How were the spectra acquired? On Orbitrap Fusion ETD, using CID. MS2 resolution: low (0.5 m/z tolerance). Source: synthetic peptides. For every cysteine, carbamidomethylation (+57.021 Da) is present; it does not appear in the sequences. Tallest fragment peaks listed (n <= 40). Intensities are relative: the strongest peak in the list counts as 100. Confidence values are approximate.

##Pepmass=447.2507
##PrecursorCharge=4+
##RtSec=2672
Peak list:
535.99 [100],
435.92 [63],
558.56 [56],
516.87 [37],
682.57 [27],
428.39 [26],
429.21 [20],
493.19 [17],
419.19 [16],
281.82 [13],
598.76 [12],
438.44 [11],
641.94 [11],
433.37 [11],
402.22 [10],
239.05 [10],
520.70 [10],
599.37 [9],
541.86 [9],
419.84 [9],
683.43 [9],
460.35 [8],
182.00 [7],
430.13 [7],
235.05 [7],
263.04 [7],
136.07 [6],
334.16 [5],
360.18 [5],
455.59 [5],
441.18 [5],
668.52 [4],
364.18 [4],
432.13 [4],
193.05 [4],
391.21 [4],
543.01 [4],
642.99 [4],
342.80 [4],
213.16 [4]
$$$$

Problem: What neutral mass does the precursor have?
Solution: Result 1784.974 Da; calc: (m/z − 1.00728) × 4.

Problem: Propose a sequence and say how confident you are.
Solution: LLHLIWIHAEHLAGY
Certainty: confident
Not ruled out: -

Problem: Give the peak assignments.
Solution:
imm. Y	136.07
y1	182.00
y2	239.05
b3	364.18
b12+++	493.19
b13+++	516.87
y13+++	520.70
b14+++	535.99
y14+++	558.56
y10++	598.76
b11++	682.57